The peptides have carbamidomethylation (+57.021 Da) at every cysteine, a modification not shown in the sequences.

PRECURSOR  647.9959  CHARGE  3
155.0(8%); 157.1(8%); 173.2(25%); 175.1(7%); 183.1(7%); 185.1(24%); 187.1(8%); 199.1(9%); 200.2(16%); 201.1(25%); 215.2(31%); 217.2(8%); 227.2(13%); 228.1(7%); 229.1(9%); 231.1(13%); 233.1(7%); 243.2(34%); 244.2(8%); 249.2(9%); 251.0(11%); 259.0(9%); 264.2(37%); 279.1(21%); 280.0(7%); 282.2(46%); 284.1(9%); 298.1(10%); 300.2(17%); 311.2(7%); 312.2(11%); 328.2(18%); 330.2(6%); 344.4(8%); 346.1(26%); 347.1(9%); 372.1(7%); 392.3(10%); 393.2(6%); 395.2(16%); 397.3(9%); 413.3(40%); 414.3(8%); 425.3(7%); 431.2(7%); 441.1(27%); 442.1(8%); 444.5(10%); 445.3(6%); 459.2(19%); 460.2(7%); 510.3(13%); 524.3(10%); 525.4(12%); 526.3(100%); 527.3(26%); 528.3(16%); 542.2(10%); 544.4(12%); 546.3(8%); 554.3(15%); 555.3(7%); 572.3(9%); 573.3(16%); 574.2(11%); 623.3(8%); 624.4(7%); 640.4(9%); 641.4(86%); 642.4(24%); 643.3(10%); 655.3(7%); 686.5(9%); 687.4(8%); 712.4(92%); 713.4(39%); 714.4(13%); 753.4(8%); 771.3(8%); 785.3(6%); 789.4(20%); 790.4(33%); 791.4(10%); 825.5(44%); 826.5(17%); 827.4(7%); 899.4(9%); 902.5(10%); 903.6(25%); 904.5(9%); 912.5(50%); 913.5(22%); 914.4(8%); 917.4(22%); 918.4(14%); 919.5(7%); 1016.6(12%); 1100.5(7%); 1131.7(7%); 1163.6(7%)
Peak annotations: 526.3 [y4] | 712.4 [y6] | 641.4 [y5] | 912.5 [y8] | 282.2 [y2] | 825.5 [y7] | 413.3 [y3] | 713.4 [y6 13C] | 264.2 [y2-H2O] | 243.2 [b2] | 215.2 [a2] | 527.3 [y4 13C] | 642.4 [y5 13C] | 185.1 [y1] | 913.5 [y8 13C] | 917.4 [b8] | 459.2 [b4] | 826.5 [y7 13C] | 395.2 [y3-H2O] | 554.3 [b5-H2O] | 918.4 [b8 13C] | 544.4 [a5] | 899.4 [b8-H2O] | 572.3 [b5] | 623.3 [y5-H2O] | 414.3 [y3 13C] | 460.2 [b4 13C] | 555.3 [b5-H2O 13C] | 372.1 [b3] | 655.3 [b6-H2O]
Putative peptide: IEESITEDLSLADLMPR[+10.0083], 99%
PTMs: a heavy SILAC label on R17; Cleavages seen: 13 of 16; Protein's organism: Homo sapiens; Residues whose order the peaks leave open: I1-E2, T6-D8

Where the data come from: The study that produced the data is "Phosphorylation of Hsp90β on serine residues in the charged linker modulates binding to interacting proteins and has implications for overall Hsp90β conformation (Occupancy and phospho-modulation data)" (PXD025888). This sample is of Homo sapiens origin. Instrument | Orbitrap Fusion. The fragment scans are low resolution (about ±0.5 m/z).